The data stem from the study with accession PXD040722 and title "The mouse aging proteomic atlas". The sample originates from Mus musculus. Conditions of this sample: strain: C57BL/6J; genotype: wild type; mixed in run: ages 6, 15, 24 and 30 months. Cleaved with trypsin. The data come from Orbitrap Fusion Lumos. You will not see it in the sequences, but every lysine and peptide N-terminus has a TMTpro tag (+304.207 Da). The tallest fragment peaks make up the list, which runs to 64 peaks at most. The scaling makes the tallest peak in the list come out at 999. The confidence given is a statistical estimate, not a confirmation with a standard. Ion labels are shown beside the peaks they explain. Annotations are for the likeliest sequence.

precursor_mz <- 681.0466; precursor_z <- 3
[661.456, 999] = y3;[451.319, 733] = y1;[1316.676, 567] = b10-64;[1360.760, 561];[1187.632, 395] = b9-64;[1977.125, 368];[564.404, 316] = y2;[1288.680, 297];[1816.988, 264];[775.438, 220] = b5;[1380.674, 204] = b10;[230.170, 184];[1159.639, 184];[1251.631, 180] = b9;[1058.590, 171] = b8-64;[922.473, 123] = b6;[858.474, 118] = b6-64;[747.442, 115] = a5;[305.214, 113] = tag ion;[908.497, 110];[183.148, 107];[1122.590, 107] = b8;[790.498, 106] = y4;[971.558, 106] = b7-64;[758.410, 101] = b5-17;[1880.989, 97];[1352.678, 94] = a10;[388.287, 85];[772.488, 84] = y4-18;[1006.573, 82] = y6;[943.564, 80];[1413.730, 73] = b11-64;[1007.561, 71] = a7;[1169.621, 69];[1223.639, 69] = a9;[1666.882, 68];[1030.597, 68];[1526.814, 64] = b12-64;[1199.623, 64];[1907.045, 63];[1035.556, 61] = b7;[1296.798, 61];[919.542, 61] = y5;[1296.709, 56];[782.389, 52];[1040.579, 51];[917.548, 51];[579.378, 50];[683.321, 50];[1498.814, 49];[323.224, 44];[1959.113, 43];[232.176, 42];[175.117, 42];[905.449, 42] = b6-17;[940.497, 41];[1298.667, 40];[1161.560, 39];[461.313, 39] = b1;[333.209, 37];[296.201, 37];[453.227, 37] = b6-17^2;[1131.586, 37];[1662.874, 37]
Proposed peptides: {"RGAGEM(+15.99)LSEEPLK": "secure"}
Chemical formula: C75[13C]14H151N19[15N]4O28S
Explained intensity: 61%
Bond coverage: 9 of 12
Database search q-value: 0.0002